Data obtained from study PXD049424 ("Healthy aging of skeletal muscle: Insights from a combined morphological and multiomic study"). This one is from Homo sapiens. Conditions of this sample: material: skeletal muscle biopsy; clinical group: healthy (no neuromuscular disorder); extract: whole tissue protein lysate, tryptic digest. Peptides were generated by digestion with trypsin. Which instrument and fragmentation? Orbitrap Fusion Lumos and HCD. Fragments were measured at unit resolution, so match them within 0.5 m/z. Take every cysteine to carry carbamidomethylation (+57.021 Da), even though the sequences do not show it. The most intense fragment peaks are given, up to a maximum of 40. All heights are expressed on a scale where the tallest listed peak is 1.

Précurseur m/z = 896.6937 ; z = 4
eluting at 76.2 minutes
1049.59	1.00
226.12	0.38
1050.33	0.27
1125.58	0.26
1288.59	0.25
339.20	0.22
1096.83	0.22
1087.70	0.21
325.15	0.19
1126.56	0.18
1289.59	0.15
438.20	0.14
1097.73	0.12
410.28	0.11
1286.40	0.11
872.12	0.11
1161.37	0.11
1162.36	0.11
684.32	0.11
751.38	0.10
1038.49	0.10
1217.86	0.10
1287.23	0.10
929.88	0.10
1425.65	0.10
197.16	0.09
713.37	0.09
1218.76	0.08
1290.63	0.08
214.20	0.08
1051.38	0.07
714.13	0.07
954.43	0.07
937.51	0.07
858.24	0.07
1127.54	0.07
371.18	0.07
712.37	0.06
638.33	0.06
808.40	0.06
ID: VPQIPFGSSVHIEPYTELYHYSTSVITSSSTR selected as M+1
Assignment confidence: 0.40
Runners-up: other, probability 0.60
Marked peaks:
1049.59: y28 3+
226.12: y4 2+
1125.58: y11
1288.59: y12
1096.83: y19 2+
1087.70: y19-H2O 2+
325.15: b3
1126.56: y11 isotope
1289.59: y12 isotope
438.20: b4
410.28: a4
1286.40: y22 2+
1161.37: y20 2+
751.38: y7
1038.49: y10
1217.86: y21 2+
1425.65: y13
197.16: b2
713.37: y13 2+
937.51: y9
638.33: y6
808.40: b8-H2O